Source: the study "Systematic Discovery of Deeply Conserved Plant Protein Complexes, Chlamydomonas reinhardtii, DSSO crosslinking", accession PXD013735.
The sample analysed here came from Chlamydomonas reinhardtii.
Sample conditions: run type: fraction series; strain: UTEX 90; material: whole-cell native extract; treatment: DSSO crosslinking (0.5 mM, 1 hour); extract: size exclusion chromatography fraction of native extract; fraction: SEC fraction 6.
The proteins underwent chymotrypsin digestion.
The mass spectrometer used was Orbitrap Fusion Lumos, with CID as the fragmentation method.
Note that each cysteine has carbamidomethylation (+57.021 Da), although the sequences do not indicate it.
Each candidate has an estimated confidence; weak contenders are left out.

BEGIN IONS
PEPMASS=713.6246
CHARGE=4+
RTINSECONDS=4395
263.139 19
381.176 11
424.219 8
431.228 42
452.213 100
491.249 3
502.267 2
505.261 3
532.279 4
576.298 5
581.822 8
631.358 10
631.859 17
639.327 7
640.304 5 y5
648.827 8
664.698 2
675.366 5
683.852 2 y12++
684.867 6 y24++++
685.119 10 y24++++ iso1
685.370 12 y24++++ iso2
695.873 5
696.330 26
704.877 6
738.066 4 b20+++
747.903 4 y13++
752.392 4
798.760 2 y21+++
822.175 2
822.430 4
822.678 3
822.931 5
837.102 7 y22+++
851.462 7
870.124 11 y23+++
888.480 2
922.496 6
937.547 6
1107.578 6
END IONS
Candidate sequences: {"DKVDELTKALEDKGVRVVTDTRSNY": "90%"}
Elemental formula: C121H203N35O44
Monoisotopic mass: 2850.4723 Da
Mass error: -1.1 ppm
Bonds covered: 7 of 24
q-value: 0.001
Organism: Chlamydomonas reinhardtii
Precursor neutral mass: 2850.469 Da